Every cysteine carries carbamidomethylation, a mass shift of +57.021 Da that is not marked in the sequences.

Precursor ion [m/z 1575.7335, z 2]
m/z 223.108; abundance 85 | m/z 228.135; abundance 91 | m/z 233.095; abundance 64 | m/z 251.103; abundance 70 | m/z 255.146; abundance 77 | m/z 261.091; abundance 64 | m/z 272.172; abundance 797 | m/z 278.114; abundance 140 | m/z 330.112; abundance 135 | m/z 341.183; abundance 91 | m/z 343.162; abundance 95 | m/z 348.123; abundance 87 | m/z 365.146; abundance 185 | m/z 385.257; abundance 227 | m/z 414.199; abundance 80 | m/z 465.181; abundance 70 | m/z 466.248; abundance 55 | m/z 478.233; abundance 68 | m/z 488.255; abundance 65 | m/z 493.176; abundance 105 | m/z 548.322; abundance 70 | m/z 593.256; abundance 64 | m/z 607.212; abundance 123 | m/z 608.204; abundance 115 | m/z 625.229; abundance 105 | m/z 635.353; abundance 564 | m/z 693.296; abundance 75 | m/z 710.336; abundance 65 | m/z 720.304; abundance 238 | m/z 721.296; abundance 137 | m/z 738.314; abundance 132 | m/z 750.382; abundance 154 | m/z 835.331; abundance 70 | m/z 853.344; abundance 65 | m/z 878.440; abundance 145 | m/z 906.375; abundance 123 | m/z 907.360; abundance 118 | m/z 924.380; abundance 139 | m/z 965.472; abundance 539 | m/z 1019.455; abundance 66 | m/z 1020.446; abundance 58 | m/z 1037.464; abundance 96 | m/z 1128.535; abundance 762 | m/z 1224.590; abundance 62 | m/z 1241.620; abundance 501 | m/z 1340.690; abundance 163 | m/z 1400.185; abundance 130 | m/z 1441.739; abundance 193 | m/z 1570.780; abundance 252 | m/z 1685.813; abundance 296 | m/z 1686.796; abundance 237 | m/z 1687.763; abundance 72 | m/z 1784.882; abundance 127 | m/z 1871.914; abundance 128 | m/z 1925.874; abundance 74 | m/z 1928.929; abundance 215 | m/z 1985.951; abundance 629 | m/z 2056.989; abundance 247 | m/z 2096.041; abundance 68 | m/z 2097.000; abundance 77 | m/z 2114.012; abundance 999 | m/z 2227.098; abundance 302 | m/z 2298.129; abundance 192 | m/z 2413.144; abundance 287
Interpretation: EMSYNIDALGAGGSVDETVIYSQDSYLPR (confidence 99%)
Molecular formula: C136H208N34O50S
Monoisotopic mass: 3149.4499 Da
Mass error: +0.8 ppm
Intensity explained: 90%
Backbone bonds with an ion: 25 of 28
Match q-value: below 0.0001
Neutral mass: 3149.452 Da
Identified fragments:
m/z 223.108; abundance 85; id int(SY-CO) | m/z 228.135; abundance 91; id int(NI) | m/z 233.095; abundance 64; id a2+ | m/z 251.103; abundance 70; id int(SY) | m/z 255.146; abundance 77; id y2-NH3+ | m/z 261.091; abundance 64; id b2+ | m/z 272.172; abundance 797; id y2+ | m/z 278.114; abundance 140; id int(YN) | m/z 330.112; abundance 135; id b3-H2O+ | m/z 341.183; abundance 91; id ? | m/z 343.162; abundance 95; id int(NID) | m/z 348.123; abundance 87; id b3+ | m/z 365.146; abundance 185; id int(SYN) | m/z 385.257; abundance 227; id y3+ | m/z 414.199; abundance 80; id int(NIDA) | m/z 465.181; abundance 70; id ? | m/z 466.248; abundance 55; id ? | m/z 478.233; abundance 68; id int(SYNI) | m/z 488.255; abundance 65; id ? | m/z 493.176; abundance 105; id b4-H2O+ | m/z 548.322; abundance 70; id y4+ | m/z 593.256; abundance 64; id ? | m/z 607.212; abundance 123; id ? | m/z 608.204; abundance 115; id b5-NH3+ | m/z 625.229; abundance 105; id b5+ | m/z 635.353; abundance 564; id y5+ | m/z 693.296; abundance 75; id ? | m/z 710.336; abundance 65; id ? | m/z 720.304; abundance 238; id b6-H2O+ | m/z 721.296; abundance 137; id b6-NH3+ | m/z 738.314; abundance 132; id b6+ | m/z 750.382; abundance 154; id y6+ | m/z 835.331; abundance 70; id b7-H2O+ | m/z 853.344; abundance 65; id b7+ | m/z 878.440; abundance 145; id y7+ | m/z 906.375; abundance 123; id b8-H2O+ | m/z 907.360; abundance 118; id b8-NH3+ | m/z 924.380; abundance 139; id b8+ | m/z 965.472; abundance 539; id y8+ | m/z 1019.455; abundance 66; id b9-H2O+ | m/z 1020.446; abundance 58; id b9-NH3+ | m/z 1037.464; abundance 96; id b9+ | m/z 1128.535; abundance 762; id y9+ | m/z 1224.590; abundance 62; id y10-NH3+ | m/z 1241.620; abundance 501; id y10+ | m/z 1340.690; abundance 163; id y11+ | m/z 1400.185; abundance 130; id ? | m/z 1441.739; abundance 193; id y12+ | m/z 1570.780; abundance 252; id y13+ | m/z 1685.813; abundance 296; id y14+ | m/z 1686.796; abundance 237; id ? | m/z 1687.763; abundance 72; id ? | m/z 1784.882; abundance 127; id y15+ | m/z 1871.914; abundance 128; id y16+ | m/z 1925.874; abundance 74; id ? | m/z 1928.929; abundance 215; id y17+ | m/z 1985.951; abundance 629; id y18+ | m/z 2056.989; abundance 247; id y19+ | m/z 2096.041; abundance 68; id ? | m/z 2097.000; abundance 77; id y20-NH3+ | m/z 2114.012; abundance 999; id y20+ | m/z 2227.098; abundance 302; id y21+ | m/z 2298.129; abundance 192; id y22+ | m/z 2413.144; abundance 287; id y23+

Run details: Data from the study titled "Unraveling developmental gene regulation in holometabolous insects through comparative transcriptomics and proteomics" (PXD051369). The biological source of the sample is Bombyx mori. Sample conditions: material: whole animal; time: pupa, day 3 post-pupation; stage: pupa. The proteins were cleaved with trypsin. These are HCD spectra acquired on Orbitrap Exploris 480.